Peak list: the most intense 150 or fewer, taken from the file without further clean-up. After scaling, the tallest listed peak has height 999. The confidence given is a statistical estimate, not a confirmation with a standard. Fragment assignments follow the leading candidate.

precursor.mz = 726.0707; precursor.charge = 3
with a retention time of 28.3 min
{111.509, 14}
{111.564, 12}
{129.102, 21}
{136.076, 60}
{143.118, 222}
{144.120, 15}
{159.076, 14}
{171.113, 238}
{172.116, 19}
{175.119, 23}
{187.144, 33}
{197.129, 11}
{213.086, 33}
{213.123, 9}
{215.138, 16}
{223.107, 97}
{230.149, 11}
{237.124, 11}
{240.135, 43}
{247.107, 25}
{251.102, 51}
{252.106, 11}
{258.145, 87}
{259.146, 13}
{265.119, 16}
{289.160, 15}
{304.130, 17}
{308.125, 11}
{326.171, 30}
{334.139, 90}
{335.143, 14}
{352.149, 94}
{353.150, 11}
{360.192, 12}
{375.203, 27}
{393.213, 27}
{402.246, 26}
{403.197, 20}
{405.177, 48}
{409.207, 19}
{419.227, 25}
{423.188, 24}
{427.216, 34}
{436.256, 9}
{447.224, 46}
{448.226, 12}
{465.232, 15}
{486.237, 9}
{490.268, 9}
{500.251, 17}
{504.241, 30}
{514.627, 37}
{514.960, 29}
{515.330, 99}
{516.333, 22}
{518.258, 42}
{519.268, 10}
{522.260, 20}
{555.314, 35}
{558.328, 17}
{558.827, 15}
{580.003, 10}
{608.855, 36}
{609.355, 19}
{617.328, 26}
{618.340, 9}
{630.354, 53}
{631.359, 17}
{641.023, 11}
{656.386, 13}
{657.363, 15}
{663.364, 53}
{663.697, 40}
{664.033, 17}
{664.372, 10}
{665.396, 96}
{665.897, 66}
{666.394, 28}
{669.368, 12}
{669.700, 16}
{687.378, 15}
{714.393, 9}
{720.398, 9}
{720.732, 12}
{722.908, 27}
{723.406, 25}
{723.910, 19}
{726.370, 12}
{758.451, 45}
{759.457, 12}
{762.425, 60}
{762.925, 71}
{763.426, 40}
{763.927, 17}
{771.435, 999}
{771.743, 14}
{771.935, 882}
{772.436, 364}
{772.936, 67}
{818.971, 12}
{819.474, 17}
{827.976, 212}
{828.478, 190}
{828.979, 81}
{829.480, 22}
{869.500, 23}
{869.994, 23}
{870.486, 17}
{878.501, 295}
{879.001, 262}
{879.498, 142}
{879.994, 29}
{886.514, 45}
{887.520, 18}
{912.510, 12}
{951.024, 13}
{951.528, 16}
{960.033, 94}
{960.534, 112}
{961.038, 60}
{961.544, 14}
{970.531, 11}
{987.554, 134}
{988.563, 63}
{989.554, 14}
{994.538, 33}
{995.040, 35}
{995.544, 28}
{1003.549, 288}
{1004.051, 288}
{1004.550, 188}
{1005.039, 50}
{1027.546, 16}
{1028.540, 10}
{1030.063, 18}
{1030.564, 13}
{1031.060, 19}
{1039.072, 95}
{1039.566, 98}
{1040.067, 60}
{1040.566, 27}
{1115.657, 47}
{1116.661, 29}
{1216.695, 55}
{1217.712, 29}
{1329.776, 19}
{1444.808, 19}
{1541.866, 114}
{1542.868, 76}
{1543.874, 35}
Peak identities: 136.076: Imm-Y | 143.118: a2 | 144.120: a2 isotope | 159.076: int(AS) | 171.113: b2 | 172.116: b2 isotope | 175.119: y1 | 187.144: int(TL-28) | 197.129: int(TL-18) | 213.086: int(PD) | 215.138: int(TL) | 223.107: int(SY-28) | 230.149: a3 | 237.124: int(YT-28) | 240.135: b3-18 | 247.107: int(YT-18) | 251.102: int(SY) | 252.106: int(SY) isotope | 258.145: b3 | 259.146: b3 isotope | 265.119: int(YT) | 289.160: y2 | 326.171: int(LPD) | 334.139: int(SYT-18) | 335.143: int(SYT-18) isotope | 352.149: int(SYT) | 353.150: int(SYT) isotope | 402.246: y3 | 403.197: b4-18 | 423.188: int(ASYT) | 427.216: int(TLPD) | 465.232: int(SYTL) | 504.241: b5-18 | 515.330: y4 | 516.333: y4 isotope | 522.260: b5 | 555.314: int(PDLTK) | 558.328: y9^2+ | 558.827: y9^2+ isotope | 608.855: y10^2+ | 609.355: y10^2+ isotope | 617.328: b6-18 | 630.354: y5 | 631.359: y5 isotope | 656.386: y11-18^2+ | 665.396: y11^2+ | 665.897: y11^2+ isotope | 666.394: y11^2+ 2nd isotope | 669.368: y17^3+ | 669.700: y17^3+ isotope | 720.398: precursor-17^3+ | 720.732: precursor-17^3+ isotope | 722.908: y12^2+ | 723.406: y12^2+ isotope | 723.910: y12^2+ 2nd isotope | 758.451: y6 | 759.457: y6 isotope | 762.425: y13-18^2+ | 762.925: y13-17^2+ | 763.426: y13-17^2+ isotope | 763.927: y13-17^2+ 2nd isotope | 771.435: y13^2+ | 771.935: y13^2+ isotope | 772.436: y13^2+ 2nd isotope | 772.936: y13^2+ 3rd isotope | 818.971: y14-18^2+ | 819.474: y14-18^2+ isotope | 827.976: y14^2+ | 828.478: y14^2+ isotope | 828.979: y14^2+ 2nd isotope | 829.480: y14^2+ 3rd isotope | 878.501: y15^2+ | 879.001: y15^2+ isotope | 879.498: y15^2+ 2nd isotope | 879.994: y15^2+ 3rd isotope | 886.514: y7 | 887.520: y7 isotope | 951.024: y16-18^2+ | 951.528: y16-18^2+ isotope | 960.033: y16^2+ | 960.534: y16^2+ isotope | 961.038: y16^2+ 2nd isotope | 961.544: y16^2+ 3rd isotope | 970.531: y8-17 | 987.554: y8 | 988.563: y8 isotope | 994.538: y17-18^2+ | 995.040: y17-18^2+ isotope | 995.544: y17-18^2+ 2nd isotope | 1003.549: y17^2+ | 1004.051: y17^2+ isotope | 1004.550: y17^2+ 2nd isotope | 1030.063: y18-18^2+ | 1030.564: y18-18^2+ isotope | 1031.060: y18-18^2+ 2nd isotope | 1039.072: y18^2+ | 1039.566: y18^2+ isotope | 1040.067: y18^2+ 2nd isotope | 1040.566: y18^2+ 3rd isotope | 1115.657: y9 | 1116.661: y9 isotope | 1216.695: y10 | 1329.776: y11 | 1444.808: y12 | 1541.866: y13 | 1542.868: y13 isotope | 1543.874: y13 2nd isotope
Possible identities:
  VASYTLPDLTKTQKDILNR, 99%
Chemical formula: C96H162N26O31; Intensity explained: 90%; Bond coverage: 18 of 18; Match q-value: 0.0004; Organism: Eubacterium maltosivorans; Measured neutral mass: 2175.190 Da; Order not shown by the fragments: none

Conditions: The sample comes from Eubacterium maltosivorans. Cell pellets were sonicated, reduced (DTT), denatured (urea), alkylated (acrylamide), cleaned up by PAC on speedbeads, trypsin-digested overnight; peptides analysed by nanoLC-MS/MS on an Orbitrap Exploris 480. Conditions of this sample: material: cells; medium: basal medium with 2.5 g/L peptone and 2.5 g/L yeast extract; treatment: betaine; dose: 20 mM; time: late exponential phase. Protein cleavage by trypsin. The fragmentation method was HCD, and the measurements were made on Orbitrap Exploris 480.